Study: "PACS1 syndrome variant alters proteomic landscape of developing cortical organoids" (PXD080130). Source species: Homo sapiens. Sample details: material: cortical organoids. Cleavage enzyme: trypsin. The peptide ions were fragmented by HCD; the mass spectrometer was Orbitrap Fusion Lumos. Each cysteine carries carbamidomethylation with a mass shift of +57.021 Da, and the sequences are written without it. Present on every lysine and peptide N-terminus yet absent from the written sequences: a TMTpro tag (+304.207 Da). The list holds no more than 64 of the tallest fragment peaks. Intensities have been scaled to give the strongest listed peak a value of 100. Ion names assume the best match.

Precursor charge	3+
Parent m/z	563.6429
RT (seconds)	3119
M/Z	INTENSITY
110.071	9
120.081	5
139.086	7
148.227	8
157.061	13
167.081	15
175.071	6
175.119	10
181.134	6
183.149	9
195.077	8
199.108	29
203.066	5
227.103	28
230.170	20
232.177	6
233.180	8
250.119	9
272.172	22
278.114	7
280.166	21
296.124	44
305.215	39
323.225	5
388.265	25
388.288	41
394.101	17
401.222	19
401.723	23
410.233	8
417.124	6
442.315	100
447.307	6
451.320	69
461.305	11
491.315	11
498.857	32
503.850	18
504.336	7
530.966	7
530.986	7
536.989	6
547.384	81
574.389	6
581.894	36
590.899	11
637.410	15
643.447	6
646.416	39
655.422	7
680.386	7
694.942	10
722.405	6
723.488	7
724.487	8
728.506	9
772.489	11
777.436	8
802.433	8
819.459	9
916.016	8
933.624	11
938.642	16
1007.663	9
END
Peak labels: 175.119 -> y(1)+ +R | 272.172 -> y(2)+ +P | 491.315 -> b(2)+ +SV | 772.489 -> b(5)+ +APL | 722.405 -> y(6)-H3PO4+ | 819.459 -> y(7)-H3PO4+ | 410.233 -> y(7)-H3PO4++ | 530.986 -> precursor-H3PO4+++ | 305.215 -> whole tag
Candidates:
  SVAPLPPQRS(ph)PR	strong
Modified residues: phosphorylation on S10 | Monoisotopic mass: 1687.9095 Da | Mass error: -1.6 ppm | Intensity explained: 11% | Cleavages seen: 4 of 11 | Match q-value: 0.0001 | Taxon: Homo sapiens